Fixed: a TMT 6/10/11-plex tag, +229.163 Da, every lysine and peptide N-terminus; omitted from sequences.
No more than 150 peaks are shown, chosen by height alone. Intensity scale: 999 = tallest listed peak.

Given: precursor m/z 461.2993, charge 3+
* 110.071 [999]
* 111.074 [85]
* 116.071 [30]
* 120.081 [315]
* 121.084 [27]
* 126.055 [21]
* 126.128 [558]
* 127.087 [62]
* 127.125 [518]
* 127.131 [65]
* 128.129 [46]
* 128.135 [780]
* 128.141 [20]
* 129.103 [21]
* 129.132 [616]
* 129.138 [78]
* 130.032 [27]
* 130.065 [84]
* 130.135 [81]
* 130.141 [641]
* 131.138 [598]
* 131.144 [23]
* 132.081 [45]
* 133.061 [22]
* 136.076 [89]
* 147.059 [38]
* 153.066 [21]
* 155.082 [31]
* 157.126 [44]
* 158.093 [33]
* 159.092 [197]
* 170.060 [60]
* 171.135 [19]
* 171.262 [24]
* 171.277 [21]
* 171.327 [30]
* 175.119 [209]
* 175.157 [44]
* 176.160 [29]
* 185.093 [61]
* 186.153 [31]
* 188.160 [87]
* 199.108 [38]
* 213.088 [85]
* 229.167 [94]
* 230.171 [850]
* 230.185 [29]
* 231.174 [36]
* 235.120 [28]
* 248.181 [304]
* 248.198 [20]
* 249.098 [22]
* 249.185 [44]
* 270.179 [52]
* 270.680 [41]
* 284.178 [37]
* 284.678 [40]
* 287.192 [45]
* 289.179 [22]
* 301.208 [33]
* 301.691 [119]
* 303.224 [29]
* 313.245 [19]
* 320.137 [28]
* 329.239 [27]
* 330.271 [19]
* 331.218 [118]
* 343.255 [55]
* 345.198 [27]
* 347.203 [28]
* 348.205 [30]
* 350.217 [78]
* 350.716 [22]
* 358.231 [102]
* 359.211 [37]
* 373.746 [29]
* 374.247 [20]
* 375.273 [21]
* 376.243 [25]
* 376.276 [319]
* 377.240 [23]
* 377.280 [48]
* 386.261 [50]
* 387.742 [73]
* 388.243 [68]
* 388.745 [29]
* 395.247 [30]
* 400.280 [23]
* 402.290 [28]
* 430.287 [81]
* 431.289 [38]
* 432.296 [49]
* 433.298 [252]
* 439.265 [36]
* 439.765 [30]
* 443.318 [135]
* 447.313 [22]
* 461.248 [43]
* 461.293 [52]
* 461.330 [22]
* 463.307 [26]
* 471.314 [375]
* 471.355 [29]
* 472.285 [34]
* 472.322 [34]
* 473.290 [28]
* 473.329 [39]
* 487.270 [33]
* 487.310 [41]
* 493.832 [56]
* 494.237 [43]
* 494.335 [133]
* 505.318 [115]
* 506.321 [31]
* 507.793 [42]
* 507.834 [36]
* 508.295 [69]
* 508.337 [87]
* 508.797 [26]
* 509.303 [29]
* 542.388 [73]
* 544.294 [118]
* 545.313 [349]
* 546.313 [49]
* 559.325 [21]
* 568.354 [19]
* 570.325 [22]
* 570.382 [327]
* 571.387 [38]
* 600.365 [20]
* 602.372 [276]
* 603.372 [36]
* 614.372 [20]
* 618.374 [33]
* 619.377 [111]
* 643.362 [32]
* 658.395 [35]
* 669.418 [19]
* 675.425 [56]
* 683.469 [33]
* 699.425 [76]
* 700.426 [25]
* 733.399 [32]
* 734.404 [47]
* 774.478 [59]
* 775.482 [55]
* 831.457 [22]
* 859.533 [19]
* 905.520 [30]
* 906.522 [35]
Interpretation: AGLVIPPEK
Match confidence: 99%
Modified residues: only the fixed ones
Precursor error: +1.0 ppm
Explained intensity: 51%
From protein: Large ribosomal subunit protein mL45 (MRPL45, Q9BRJ2)
Observed mass: 1380.876 Da
Stretches of unproven order: none
Fragment ions:
m/z 126.128: tag reporter
m/z 127.125: tag reporter
m/z 127.131: tag reporter
m/z 128.129: tag reporter
m/z 128.135: tag reporter
m/z 128.141: tag reporter
m/z 129.132: tag reporter
m/z 129.138: tag reporter
m/z 130.135: tag reporter
m/z 130.141: tag reporter
m/z 131.138: tag reporter
m/z 131.144: tag reporter
m/z 230.171: tag ion
m/z 231.174: tag ion iso1
m/z 301.208: b1
m/z 301.691: y3(2+)
m/z 350.217: y4(2+)
m/z 350.716: y4(2+) iso1
m/z 358.231: b2
m/z 376.276: y1
m/z 377.280: y1 iso1
m/z 443.318: a3
m/z 471.314: b3
m/z 472.322: b3 iso1
m/z 487.310: y2-H2O
m/z 505.318: y2
m/z 506.321: y2 iso1
m/z 542.388: a4
m/z 570.382: b4
m/z 571.387: b4 iso1
m/z 602.372: y3
m/z 603.372: y3 iso1
m/z 683.469: b5
m/z 699.425: y4
m/z 700.426: y4 iso1
Likely interfering peptide: TVDLKPDWGK (4+), giving b2 430.287, y2 433.298, b3 545.313, y3 619.377, b4 658.395, y4 734.404, y5 831.457

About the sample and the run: Organism of origin: Homo sapiens. Sample conditions: strain: HUDEP2; material: cells; mixed conditions: wild type and HBB knockout. The peptides come from proteins digested with trypsin. These are HCD spectra acquired on LTQ Orbitrap.